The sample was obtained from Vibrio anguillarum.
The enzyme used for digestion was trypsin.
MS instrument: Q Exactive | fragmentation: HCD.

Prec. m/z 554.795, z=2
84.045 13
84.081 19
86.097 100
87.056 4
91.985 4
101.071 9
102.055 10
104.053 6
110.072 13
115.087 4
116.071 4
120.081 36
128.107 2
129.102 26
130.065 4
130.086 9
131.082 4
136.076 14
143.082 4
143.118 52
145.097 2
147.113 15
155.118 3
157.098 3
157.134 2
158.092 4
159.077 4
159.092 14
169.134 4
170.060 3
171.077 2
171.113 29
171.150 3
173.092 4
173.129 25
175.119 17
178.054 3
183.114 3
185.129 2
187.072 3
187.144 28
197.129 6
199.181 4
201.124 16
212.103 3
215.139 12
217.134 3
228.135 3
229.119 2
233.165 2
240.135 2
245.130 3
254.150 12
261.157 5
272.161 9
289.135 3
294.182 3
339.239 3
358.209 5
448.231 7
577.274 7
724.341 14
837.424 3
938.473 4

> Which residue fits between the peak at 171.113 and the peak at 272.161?
The gap equals 101.048 and corresponds to threonine (T), which has a residue mass of 101.048.

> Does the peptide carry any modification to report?
The answer is no.

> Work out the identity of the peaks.
175.119 [y(1)]; 448.231 [y(3)]; 577.274 [y(4)]; 724.341 [y(5)]; 837.424 [y(6)]; 938.473 [y(7)]; 171.113 [b(2)]; 272.161 [b(3)]; 158.092 [y(1)-NH3]; 254.150 [b(3)-H2O]; 143.118 [a(2)]; 173.129 [internal-VT-CO]; 183.114 [internal-VT-H2O]; 187.144 [internal-TL-CO]; 197.129 [internal-TL-H2O]; 201.124 [internal-VT]; 215.139 [internal-TL]; 84.045 [imm. E-H2O]; 86.097 [imm. L/I]; 102.055 [imm. E]; 120.081 [imm. F]; 159.092 [imm. W]

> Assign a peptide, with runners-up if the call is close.
AVTLFESWR
Confidence in the match: 99%

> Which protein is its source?
isochorismatase (ERJ77_04690, A0AAW4BA84), residues 290 to 298 (other genes whose proteins hold it: 4).

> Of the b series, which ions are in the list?
b2 and b3.

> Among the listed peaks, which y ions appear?
y1, y3, y4, y5, y6 and y7.